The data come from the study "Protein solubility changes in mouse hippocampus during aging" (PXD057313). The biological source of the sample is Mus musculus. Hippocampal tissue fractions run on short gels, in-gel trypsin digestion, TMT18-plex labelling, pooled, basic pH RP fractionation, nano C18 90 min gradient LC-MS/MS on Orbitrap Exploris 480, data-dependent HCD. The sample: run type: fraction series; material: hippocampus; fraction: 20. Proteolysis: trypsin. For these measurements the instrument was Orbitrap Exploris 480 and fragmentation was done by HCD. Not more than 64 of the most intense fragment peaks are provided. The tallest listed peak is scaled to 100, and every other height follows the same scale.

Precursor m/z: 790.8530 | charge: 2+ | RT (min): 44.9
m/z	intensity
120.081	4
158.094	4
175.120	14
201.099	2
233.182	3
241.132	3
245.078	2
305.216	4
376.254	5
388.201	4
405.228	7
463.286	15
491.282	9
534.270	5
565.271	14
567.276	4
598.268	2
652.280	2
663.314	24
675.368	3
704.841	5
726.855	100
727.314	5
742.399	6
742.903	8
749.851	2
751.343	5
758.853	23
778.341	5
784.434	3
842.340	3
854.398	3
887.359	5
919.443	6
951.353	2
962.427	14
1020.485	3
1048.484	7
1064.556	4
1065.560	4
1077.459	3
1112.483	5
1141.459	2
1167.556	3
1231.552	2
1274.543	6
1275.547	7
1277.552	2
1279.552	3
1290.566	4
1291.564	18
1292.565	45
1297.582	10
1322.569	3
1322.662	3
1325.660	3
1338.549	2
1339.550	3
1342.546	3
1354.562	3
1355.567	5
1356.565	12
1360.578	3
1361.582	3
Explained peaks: 175.120 (y1); 598.268 (y4); 727.314 (y5); 842.340 (y6); 376.254 (b1); 491.282 (b2); 854.398 (b5); 1112.483 (b7); 158.094 (y1-17); 405.228 (y3-64); 534.270 (y4-64); 663.314 (y5-64); 778.341 (y6-64); 1141.459 (y9-64); 675.368 (b4-64); 919.443 (b6-64); 1048.484 (b7-64); 463.286 (a2); 758.853 (parent-64^2); 120.081 (immonium F); 305.216 (whole tag)
Candidate: [TMTpro]-ADM[Oxidation]TDEEFM[Oxidation]R
Confidence in the match: 90%
Lower-ranked matches: -
PTMs: a TMTpro tag on the N-terminus, oxidation on M3 and oxidation on M9; Formula: C58[13C]7H102N14[15N]2O25S2; Error: +6.0 ppm; Explained intensity: 31%; Backbone bonds with an ion: 7 of 9; Protein: Protein bassoon (Bsn, O88737); Protein positions: 849-858; Protein's organism: Mus musculus; Neutral mass: 1579.691 Da